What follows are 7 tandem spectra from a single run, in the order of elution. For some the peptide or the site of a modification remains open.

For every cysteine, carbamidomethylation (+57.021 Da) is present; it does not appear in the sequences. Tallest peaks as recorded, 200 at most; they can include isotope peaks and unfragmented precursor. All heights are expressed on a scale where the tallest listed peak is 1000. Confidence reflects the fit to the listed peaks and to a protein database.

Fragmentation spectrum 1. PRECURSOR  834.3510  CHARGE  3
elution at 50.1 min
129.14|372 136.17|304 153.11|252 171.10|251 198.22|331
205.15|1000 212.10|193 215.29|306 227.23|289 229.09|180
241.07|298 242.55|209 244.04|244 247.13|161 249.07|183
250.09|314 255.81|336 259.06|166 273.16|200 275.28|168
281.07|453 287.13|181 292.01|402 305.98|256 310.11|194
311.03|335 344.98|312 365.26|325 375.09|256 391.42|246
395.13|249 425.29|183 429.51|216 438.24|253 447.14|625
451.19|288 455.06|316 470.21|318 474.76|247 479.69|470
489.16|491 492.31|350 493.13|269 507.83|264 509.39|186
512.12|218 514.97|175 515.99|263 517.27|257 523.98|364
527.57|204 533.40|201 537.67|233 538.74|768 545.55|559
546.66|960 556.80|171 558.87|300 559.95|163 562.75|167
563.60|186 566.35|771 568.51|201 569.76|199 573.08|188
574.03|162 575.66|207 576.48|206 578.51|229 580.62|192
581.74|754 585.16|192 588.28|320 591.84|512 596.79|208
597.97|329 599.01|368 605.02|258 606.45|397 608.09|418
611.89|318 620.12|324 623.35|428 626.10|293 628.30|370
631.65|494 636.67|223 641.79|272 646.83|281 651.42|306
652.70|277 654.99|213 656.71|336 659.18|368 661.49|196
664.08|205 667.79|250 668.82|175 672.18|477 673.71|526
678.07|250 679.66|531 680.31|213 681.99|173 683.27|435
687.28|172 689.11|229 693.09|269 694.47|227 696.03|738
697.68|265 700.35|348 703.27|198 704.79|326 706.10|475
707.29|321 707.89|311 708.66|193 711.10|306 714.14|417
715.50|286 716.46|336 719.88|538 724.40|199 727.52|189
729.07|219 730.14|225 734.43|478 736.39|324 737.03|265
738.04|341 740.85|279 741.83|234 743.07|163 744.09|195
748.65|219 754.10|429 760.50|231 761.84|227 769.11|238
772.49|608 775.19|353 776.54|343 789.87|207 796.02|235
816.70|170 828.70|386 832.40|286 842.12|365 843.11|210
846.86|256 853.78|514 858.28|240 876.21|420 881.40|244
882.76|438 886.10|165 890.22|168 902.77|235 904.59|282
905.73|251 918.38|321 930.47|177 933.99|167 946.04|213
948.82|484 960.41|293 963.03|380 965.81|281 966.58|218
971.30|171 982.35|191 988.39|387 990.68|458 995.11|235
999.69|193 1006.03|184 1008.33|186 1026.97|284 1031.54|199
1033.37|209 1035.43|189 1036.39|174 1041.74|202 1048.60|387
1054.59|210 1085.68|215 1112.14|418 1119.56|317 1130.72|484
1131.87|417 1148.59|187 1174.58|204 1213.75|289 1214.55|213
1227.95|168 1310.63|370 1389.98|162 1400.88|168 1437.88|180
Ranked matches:
1. M[Oxidation]GST[Phospho]S[Phospho]ATSKENTPEQDDVATKK	speculative
2. M[Oxidation]GS[Phospho]TS[Phospho]ATSKENTPEQDDVATKK	speculative
3. M[Oxidation]GSTSATS[Phospho]KENT[Phospho]PEQDDVATKK	speculative
4. M[Oxidation]GST[Phospho]SATSKENT[Phospho]PEQDDVATKK	speculative
Interpreted peaks under the best match: 205.15 = b(2), 546.66 = y(5), 447.14 = y(4), 673.71 = y(12)^2, 1130.72 = y(10), 1131.87 = y(10) M+1, 828.70 = precursor-H2O^3, 776.54 = y(7), 738.04 = y(13)^2, 597.97 = y(16)^3, 711.10 = b(6), 904.59 = y(8), 661.49 = y(6), 275.28 = y(2)

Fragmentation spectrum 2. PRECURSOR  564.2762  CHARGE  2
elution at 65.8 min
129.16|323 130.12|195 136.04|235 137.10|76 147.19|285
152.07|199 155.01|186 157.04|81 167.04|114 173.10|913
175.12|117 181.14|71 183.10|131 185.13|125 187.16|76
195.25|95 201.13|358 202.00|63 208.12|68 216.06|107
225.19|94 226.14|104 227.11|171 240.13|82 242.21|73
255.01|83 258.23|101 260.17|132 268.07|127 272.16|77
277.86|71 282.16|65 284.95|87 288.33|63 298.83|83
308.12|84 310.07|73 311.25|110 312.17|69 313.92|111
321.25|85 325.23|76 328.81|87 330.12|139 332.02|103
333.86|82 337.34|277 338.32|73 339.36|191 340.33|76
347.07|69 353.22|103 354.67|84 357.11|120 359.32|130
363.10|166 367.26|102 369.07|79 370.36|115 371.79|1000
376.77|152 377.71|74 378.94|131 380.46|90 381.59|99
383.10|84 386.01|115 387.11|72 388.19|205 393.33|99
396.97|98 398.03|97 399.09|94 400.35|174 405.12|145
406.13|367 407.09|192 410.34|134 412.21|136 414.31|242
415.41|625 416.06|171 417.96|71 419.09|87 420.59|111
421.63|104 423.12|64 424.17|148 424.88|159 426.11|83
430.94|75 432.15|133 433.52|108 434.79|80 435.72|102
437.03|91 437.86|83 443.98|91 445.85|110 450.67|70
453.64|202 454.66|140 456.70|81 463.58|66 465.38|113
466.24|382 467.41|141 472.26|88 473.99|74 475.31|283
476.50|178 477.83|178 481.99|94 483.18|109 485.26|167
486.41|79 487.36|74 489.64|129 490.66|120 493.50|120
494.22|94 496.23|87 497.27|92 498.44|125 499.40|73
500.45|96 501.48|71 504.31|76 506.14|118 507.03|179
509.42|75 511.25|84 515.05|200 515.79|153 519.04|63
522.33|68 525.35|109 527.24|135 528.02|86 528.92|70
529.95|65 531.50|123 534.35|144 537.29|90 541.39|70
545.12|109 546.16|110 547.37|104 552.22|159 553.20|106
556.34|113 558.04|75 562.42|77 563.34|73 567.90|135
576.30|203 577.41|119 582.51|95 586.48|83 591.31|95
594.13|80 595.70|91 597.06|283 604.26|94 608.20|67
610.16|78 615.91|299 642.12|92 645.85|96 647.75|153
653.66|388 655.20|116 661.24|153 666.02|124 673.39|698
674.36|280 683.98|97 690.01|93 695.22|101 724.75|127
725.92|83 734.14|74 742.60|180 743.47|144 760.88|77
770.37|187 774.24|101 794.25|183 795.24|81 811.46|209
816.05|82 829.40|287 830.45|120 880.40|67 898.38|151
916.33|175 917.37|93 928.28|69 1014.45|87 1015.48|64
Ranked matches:
1. LSSS[Phospho]PTSQIK	good
Order not shown by the fragments: S3-S4, Q8-I9
Interpreted peaks: 371.79 = y(7)-H3PO4^2, 173.10 = a(2), 673.39 = y(6), 415.41 = y(8)-H3PO4^2, 201.13 = b(2), 129.16 = y(1)-H2O, 829.40 = y(8)-H3PO4, 147.19 = y(1), 475.31 = y(4), 674.36 = y(6) M+1, 388.19 = y(3), 576.30 = y(5), 770.37 = b(8)-H3PO4, 552.22 = b(5), 260.17 = y(2) or a(3), 183.10 = b(2)-H2O, 357.11 = b(4)-H3PO4, 830.45 = y(8)-H3PO4 M+1, 1014.45 = y(9), 242.21 = y(2)-H2O, 1015.48 = y(9) M+1

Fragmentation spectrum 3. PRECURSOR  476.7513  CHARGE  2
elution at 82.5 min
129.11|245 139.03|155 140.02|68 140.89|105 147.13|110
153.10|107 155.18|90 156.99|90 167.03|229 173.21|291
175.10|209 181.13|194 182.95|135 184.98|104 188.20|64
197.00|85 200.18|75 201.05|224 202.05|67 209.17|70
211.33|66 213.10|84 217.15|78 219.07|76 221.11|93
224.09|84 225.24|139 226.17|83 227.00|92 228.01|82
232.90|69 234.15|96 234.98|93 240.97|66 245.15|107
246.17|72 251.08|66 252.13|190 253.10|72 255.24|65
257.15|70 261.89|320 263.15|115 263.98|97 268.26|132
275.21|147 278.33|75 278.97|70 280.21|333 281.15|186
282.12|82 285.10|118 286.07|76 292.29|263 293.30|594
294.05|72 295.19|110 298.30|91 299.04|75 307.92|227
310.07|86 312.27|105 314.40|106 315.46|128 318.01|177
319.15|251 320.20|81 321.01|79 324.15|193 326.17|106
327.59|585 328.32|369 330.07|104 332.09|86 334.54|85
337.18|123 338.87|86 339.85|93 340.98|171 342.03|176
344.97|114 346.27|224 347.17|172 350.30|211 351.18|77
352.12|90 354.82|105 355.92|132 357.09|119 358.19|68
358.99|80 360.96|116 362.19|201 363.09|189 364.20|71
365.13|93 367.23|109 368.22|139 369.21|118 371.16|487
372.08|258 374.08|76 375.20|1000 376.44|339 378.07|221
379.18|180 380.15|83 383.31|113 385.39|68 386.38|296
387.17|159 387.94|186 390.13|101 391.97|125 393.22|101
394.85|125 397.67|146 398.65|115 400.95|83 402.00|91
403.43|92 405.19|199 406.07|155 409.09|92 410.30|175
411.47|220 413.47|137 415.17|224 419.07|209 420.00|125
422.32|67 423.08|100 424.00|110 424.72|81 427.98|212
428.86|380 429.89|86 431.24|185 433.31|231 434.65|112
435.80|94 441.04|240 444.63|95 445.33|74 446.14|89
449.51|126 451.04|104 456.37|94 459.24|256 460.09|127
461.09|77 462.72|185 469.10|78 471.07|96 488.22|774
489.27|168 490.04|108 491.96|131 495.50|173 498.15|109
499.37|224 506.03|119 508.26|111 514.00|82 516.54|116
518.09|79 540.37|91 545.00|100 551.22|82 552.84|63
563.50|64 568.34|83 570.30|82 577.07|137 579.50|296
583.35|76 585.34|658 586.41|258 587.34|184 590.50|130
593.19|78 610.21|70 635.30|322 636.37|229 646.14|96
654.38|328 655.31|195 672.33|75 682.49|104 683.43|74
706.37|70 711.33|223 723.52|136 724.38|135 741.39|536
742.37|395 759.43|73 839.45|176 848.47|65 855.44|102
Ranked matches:
1. ISS[Phospho]PLLSR	good
Order not shown by the fragments: none
Interpreted peaks: 375.20 = y(3), 488.22 = y(4), 585.34 = y(5), 293.30 = y(5)^2, 741.39 = y(7)-H3PO4, 371.16 = y(7)-H3PO4^2, 654.38 = y(6)-H3PO4, 261.89 = y(2), 586.41 = y(5) M+1, 201.05 = b(2), 175.10 = y(1), 839.45 = y(7), 489.27 = y(4) M+1, 368.22 = b(3), 593.19 = b(6)-H3PO4

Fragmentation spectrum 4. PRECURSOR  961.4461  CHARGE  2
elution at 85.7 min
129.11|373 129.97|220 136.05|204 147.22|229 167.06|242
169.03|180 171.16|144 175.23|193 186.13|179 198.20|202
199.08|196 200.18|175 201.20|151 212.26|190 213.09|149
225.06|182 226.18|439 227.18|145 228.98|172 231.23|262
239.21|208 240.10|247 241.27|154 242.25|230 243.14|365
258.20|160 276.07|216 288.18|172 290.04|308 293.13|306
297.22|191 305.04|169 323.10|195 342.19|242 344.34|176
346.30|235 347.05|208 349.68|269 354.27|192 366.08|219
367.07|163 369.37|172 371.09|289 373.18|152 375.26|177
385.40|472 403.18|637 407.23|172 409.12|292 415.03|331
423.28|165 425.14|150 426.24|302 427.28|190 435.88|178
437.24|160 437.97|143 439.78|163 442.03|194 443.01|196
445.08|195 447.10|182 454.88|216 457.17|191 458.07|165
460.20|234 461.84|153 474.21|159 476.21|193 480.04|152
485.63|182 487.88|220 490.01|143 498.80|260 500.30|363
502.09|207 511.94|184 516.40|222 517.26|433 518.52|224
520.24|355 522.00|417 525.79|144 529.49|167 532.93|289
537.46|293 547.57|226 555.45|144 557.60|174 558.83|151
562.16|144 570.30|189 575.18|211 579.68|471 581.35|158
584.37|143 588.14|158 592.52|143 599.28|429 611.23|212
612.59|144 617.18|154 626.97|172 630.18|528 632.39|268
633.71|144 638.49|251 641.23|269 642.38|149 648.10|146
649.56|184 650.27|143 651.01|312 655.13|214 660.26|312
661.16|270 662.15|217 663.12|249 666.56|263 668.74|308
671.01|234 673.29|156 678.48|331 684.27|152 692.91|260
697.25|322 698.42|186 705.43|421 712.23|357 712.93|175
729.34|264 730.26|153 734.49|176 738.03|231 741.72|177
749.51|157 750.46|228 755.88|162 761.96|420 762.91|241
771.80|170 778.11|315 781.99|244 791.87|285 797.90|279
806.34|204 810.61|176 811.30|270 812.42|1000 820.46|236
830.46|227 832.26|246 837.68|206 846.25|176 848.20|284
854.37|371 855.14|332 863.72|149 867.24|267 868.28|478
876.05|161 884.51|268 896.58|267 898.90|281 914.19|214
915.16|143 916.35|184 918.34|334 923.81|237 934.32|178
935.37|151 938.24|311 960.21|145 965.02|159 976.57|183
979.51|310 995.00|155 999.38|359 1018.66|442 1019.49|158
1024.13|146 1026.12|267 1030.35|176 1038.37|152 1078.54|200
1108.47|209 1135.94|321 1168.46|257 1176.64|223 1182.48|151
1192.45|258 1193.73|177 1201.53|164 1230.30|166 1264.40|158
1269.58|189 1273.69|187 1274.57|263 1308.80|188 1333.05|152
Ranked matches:
1. ISSDLS[Phospho]S[Phospho]NKTVLGNAQK	good
Order not shown by the fragments: I1-S3, S6-K9, A15-Q16
Interpreted peaks: 403.18 = b(4), 630.18 = y(6), 517.26 = y(5), 129.11 = y(1)-H2O, 729.34 = y(7), 832.26 = b(7)-H2O, 346.30 = y(3), 460.20 = y(4), 147.22 = y(1), 830.46 = y(8), 516.40 = b(5), 288.18 = b(3), 730.26 = y(7) M+1

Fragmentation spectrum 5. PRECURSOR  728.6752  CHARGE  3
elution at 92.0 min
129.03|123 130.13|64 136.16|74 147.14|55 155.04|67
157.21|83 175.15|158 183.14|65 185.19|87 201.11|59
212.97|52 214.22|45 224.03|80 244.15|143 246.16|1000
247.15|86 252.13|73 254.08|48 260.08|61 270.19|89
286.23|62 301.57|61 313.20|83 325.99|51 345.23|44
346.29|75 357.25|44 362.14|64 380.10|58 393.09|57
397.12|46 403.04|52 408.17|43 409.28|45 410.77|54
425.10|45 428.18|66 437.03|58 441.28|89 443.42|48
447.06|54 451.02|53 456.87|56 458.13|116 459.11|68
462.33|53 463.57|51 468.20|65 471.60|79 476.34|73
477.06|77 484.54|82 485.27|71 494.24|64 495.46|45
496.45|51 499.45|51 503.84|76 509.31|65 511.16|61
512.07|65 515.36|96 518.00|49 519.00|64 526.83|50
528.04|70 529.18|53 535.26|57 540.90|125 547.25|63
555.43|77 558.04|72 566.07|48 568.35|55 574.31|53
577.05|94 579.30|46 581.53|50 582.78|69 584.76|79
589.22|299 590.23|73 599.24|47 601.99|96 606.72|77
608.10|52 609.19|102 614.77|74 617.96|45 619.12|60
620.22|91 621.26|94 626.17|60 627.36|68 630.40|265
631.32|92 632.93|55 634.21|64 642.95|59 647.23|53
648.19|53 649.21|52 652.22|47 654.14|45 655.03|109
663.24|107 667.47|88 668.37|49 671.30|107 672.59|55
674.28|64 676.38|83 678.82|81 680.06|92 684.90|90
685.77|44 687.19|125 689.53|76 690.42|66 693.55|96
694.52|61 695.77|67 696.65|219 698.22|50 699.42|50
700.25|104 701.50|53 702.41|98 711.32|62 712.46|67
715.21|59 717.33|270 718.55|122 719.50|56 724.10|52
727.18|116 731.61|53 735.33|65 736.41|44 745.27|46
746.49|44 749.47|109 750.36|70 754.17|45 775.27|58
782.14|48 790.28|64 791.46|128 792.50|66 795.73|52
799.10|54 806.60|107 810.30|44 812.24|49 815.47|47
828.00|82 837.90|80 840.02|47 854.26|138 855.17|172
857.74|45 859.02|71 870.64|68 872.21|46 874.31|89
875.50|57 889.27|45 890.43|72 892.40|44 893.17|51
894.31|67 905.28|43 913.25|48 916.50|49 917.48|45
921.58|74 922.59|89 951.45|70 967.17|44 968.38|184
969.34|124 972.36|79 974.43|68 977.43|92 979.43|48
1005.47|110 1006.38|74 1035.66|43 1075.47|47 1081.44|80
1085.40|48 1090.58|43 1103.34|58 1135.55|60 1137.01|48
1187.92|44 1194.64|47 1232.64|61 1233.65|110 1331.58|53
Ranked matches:
1. RSSYIS[Phospho]DTLINHQMPDAR	tentative
2. RSS[Phospho]YISDTLINHQMPDAR	speculative
3. RSSYISDT[Phospho]LINHQMPDAR	speculative
Interpreted peaks under the best match: 246.16 = y(2), 589.22 = y(5), 717.33 = y(6), 968.38 = y(8), 175.15 = y(1), 244.15 = b(2), 854.26 = y(7), 969.34 = y(8) M+1, 129.03 = a(1), 458.13 = y(4), 749.47 = b(13)-H3PO4^2, 700.25 = y(6)-NH3, 313.20 = b(3)-H2O, 676.38 = b(6)-H3PO4, 1081.44 = y(9), 494.24 = b(4), 1232.64 = b(11)-H3PO4, 1194.64 = y(10), 889.27 = b(7), 892.40 = b(8)-H3PO4

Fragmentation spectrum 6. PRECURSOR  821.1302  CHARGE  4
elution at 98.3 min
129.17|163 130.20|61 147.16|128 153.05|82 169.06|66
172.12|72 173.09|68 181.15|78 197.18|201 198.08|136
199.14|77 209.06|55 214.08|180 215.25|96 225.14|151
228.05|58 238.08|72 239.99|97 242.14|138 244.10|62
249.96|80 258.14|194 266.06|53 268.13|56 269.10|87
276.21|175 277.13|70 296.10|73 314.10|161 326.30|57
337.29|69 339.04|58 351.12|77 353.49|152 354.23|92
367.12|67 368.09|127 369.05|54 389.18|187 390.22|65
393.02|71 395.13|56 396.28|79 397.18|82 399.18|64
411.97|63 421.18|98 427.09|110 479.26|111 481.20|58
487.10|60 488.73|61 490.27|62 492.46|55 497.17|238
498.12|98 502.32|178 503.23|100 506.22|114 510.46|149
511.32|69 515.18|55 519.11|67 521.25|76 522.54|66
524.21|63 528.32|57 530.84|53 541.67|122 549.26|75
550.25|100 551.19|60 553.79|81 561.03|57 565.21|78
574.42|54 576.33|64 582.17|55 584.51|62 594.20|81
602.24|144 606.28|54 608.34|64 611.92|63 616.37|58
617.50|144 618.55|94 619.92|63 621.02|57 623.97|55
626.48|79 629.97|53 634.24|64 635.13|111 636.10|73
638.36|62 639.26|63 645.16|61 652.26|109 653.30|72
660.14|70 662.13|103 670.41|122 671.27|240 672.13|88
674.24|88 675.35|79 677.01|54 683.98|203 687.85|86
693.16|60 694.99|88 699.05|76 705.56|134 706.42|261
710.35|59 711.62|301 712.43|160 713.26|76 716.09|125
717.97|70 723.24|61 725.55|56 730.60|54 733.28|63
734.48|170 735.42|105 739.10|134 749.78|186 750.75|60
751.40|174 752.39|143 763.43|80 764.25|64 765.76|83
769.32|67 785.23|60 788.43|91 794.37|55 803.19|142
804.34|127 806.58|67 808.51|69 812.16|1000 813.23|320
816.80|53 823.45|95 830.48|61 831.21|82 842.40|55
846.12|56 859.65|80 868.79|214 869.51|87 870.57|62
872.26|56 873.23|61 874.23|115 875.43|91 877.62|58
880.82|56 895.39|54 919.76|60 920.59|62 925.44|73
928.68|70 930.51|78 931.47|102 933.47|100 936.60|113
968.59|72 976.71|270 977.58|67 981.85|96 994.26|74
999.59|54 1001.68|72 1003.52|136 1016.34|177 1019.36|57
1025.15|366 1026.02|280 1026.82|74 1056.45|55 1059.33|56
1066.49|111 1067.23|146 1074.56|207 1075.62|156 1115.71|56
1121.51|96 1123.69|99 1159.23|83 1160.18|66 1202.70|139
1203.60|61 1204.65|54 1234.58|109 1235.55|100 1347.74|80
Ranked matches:
1. QLGNTS[Phospho]SVANT[Phospho]PSEIPDAHKAEQEDIIEK	speculative
2. QLGNTSS[Phospho]VANT[Phospho]PSEIPDAHKAEQEDIIEK	speculative
3. QLGNTS[Phospho]S[Phospho]VANTPSEIPDAHKAEQEDIIEK	speculative
4. QLGNT[Phospho]SSVANT[Phospho]PSEIPDAHKAEQEDIIEK	speculative
Interpreted peaks under the best match: 812.16 = y(14)^2, 1025.15 = y(18)^2, 711.62 = y(19)-H3PO4^3, 976.71 = y(17)^2, 868.79 = y(15)^2, 1074.56 = y(9), 389.18 = y(3), 214.08 = a(2), 502.32 = y(4), 276.21 = y(2), 1075.62 = y(9) M+1, 225.14 = b(2)-NH3, 617.50 = y(5), 1202.70 = y(10), 242.14 = b(2), 1003.52 = y(8), 147.16 = y(1), 670.41 = b(7)-H3PO4 or y(11)^2, 936.60 = b(17)^2, 390.22 = y(3) M+1, 1203.60 = y(10) M+1

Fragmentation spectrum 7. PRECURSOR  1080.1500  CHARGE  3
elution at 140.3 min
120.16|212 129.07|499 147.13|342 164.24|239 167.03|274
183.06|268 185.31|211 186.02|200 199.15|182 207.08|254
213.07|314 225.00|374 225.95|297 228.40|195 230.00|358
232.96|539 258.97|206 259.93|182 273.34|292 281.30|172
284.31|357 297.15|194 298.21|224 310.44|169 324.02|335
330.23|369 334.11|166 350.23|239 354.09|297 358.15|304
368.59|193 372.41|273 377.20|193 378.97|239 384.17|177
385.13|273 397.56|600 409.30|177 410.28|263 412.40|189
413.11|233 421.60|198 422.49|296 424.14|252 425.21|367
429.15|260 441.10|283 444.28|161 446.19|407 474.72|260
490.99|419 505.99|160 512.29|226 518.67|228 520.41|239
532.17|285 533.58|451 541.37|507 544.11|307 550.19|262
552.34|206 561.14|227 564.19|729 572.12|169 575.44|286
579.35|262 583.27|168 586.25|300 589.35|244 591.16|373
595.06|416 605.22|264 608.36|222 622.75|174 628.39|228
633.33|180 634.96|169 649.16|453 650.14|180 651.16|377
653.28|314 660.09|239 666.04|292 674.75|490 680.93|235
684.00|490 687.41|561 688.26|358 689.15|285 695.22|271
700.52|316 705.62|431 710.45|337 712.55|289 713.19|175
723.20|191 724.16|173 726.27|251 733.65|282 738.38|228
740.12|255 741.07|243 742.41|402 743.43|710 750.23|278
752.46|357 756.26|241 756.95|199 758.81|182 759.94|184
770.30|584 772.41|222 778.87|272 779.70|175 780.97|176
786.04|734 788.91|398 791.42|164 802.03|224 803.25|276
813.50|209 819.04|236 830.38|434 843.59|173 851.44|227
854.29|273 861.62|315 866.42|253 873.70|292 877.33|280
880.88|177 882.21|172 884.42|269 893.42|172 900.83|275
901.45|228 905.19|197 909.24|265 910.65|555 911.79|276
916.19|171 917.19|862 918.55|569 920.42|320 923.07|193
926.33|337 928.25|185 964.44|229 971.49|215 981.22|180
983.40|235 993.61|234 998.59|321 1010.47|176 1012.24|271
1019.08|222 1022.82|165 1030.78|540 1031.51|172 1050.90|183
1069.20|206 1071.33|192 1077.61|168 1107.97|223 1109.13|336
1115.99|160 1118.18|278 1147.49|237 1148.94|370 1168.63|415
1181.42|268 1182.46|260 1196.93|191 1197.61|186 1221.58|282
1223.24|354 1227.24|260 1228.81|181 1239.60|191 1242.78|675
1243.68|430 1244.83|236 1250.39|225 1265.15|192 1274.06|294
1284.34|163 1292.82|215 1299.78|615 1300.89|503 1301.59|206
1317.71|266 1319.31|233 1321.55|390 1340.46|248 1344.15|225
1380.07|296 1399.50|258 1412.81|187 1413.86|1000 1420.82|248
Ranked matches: no reliable match

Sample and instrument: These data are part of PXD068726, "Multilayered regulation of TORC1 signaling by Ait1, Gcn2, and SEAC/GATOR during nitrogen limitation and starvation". Sample: Saccharomyces cerevisiae. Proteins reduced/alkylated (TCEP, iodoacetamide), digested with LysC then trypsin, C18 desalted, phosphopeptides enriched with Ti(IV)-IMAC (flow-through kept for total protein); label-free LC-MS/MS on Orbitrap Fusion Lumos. The protease used was trypsin. Acquired on Orbitrap Fusion Lumos. Fragment m/z values are accurate only to about 0.5.